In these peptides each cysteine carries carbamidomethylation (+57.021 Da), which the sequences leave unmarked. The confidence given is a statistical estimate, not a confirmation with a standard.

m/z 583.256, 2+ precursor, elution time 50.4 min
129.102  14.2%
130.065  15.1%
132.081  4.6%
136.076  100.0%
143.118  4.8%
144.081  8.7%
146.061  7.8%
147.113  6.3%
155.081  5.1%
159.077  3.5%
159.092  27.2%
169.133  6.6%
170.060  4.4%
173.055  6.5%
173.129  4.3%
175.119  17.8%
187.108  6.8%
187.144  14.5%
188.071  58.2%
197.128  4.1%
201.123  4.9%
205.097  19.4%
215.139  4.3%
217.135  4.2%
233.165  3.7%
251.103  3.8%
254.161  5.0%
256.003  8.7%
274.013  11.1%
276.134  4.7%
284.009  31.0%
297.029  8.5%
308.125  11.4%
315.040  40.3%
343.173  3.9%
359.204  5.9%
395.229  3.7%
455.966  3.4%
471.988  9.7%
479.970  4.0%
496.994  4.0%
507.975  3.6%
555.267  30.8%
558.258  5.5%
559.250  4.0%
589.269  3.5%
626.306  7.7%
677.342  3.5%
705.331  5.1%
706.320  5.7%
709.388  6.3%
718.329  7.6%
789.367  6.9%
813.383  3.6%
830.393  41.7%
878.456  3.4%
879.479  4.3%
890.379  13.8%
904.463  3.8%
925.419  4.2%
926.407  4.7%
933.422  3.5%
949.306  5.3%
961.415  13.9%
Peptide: GDYPRWDAW
Estimated confidence: confident, 98%
Chemical formula: C55H68N14O15; Bonds covered: 5 of 8; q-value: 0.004; Measured neutral mass: 1164.497 Da; Order taken from the database: G1-D2, P4-R5, W6-D7
Peak identities: {"imm(Y)": 136.076, "imm(W)": 159.092, "b2": 173.055, "y1": 205.097, "y2": 276.134, "a3": 308.125, "int PRWD": 555.267, "b5": 589.269, "int PRWDA": 626.306, "y6": 830.393, "b7": 890.379, "a8": 933.422, "b8": 961.415}

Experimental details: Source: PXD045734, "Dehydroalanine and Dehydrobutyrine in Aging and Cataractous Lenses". The sample originates from Homo sapiens. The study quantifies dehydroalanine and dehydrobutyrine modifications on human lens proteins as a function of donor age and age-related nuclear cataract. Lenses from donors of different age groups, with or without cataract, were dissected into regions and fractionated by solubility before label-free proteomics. Lens regions homogenized and split into water-soluble, urea-soluble and urea-insoluble fractions; reduced, alkylated, trypsin-digested, STAGE-tip cleaned; nanoLC C18 90-min gradient, Q Exactive Plus, data-dependent HCD MS/MS. Conditions of this sample: material: lens fiber cells; extract: urea-insoluble fraction; lens region: inner nucleus. Protease: trypsin. Fragmentation was carried out by HCD.